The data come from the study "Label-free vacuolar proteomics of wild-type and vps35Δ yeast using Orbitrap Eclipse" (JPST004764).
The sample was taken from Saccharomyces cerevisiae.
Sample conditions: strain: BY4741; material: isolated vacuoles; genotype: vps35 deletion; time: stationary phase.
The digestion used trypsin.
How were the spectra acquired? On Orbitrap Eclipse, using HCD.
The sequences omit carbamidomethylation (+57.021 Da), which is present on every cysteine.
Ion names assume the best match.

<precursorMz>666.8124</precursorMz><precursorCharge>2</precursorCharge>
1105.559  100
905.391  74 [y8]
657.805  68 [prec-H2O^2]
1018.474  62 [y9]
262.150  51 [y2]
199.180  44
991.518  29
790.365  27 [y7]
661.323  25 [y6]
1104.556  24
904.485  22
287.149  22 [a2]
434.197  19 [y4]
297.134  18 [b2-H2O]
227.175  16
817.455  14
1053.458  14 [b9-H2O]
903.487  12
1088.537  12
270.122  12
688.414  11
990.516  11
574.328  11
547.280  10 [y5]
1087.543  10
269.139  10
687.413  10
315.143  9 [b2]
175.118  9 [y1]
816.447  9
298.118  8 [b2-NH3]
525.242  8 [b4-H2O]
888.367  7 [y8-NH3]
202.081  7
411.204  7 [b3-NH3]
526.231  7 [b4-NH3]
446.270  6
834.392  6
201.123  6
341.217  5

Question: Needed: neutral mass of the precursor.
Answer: By the relation M = (m/z − 1.00728) × 2, M is 1331.610 Da.

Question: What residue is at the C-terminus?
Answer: R, that is, arginine.

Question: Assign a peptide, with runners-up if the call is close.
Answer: QWIDENLGDSR (firm)

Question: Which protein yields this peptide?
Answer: N-terminal acetyltransferase B complex subunit MDM20 (MDM20, Q12387), residues 286 to 296.

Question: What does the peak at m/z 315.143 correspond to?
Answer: The identity of the m/z 315.143 peak is b2: the first 2 residues (QW), charge 1+.